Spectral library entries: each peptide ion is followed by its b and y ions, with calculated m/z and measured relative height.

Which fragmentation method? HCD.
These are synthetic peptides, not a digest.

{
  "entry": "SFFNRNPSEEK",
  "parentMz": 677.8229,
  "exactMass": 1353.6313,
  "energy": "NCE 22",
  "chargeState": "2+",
  "peaks": [[1079.4905,100,"b9"],[276.1554,84,"y2"],[1208.5331,55,"b10"],[766.3631,38,"b6"],[147.1128,36,"y1"],[589.2828,31,"y5"],[560.7727,26,"y9^2"],[604.7702,19,"b10^2"],[703.3257,15,"y6"],[235.1077,14,"b2"],[1120.5382,11,"y9"],[405.1980,10,"y3"],[652.3202,10,"b5"],[634.3069,7,"y10^2"],[950.4479,7,"b8"]]
}

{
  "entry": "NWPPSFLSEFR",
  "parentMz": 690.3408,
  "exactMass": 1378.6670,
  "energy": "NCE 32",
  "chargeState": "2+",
  "peaks": [[540.2797,100,"y9^2"],[1079.5520,59,"y9"],[982.4993,34,"y8"],[491.7533,16,"y8^2"],[322.1874,9,"y2"],[885.4465,8,"y7"],[175.1190,6,"y1"],[301.1295,6,"b2"],[538.2620,5,"y4"],[398.1823,4,"b3"],[798.4145,4,"y6"],[326.1767,3,"y5^2"]]
}

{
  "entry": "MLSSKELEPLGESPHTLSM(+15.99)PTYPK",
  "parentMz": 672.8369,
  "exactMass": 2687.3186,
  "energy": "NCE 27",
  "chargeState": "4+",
  "peaks": [[815.7274,100,"b22^3"],[590.9625,99,"y16^3"],[885.9402,92,"y16^2"],[815.4053,83,"y22^3"],[780.8718,81,"y14^2"],[918.4601,45,"b8"],[245.1318,39,"b2"],[244.1656,35,"y2"],[853.1000,32,"y23^3"],[837.4138,22,"y15^2"],[508.2601,17,"b9^2"],[644.3237,13,"y11^2"],[687.8397,12,"y12^2"],[839.3968,12,"y7"],[605.3293,11,"y5"],[789.4175,11,"b7"],[676.3334,10,"b6"],[786.3947,10,"y21^3"],[1071.5248,9,"y19^2"],[459.7337,8,"b8^2"],[595.7974,8,"y10^2"],[950.4615,8,"y17^2"],[752.3647,7,"y6"],[952.4808,7,"y8"],[303.1683,6,"y5^2"],[749.8765,6,"b14^2"],[1053.5286,6,"y9"],[407.2289,5,"y3"],[1007.0035,5,"y18^2"],[147.1128,4,"y1"],[332.1638,4,"b3"],[395.2124,4,"b7^2"],[1287.6401,4,"y11"],[757.3840,3,"y20^3"],[547.2908,2,"b5"],[1190.5874,2,"y10"]]
}

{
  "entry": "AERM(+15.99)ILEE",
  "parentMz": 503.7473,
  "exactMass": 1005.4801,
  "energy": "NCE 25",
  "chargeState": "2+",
  "peaks": [[730.3916,100,"b6"],[859.4342,57,"b7"],[617.3076,50,"b5"],[148.0604,43,"y1"],[430.2207,25,"b7^2"],[277.1030,17,"y2"],[365.6995,17,"b6^2"],[309.1574,10,"b5^2"],[390.1871,7,"y3"],[806.4077,5,"y6"],[201.0870,3,"b2"],[357.1881,2,"b3"]]
}

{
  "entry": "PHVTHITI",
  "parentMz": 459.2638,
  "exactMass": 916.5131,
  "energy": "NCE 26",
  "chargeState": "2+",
  "peaks": [[393.7165,100,"b7^2"],[572.2939,73,"b5"],[233.1496,71,"y2"],[235.1190,52,"b2"],[685.3780,42,"b6"],[343.1927,38,"b6^2"],[410.7374,38,"y7^2"],[683.4086,23,"y6"],[286.6506,20,"b5^2"],[132.1019,11,"y1"],[820.4676,11,"y7"],[334.1874,9,"b3"],[584.3402,7,"y5"],[346.2336,5,"y3"],[786.4257,5,"b7"],[435.2350,4,"b4"],[483.2926,4,"y4"]]
}

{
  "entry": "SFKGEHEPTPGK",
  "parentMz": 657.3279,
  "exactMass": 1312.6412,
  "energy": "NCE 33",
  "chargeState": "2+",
  "peaks": [[301.1870,100,"y3"],[951.4531,35,"y9"],[815.3682,31,"b7"],[540.2776,28,"y10^2"],[499.2875,26,"y5"],[1013.4687,23,"b9"],[204.1343,18,"y2"],[147.1128,15,"y1"],[686.3256,14,"b6"],[765.3890,11,"y7"],[1079.5480,10,"y10"],[549.2667,7,"b5"],[235.1077,6,"b2"],[402.2347,5,"y4"],[613.8118,5,"y11^2"],[628.3301,5,"y6"],[894.4316,5,"y8"],[1167.5430,5,"b11"],[408.1878,4,"b7^2"],[420.2242,4,"b4"],[476.2302,3,"y9^2"],[555.7643,2,"b10^2"]]
}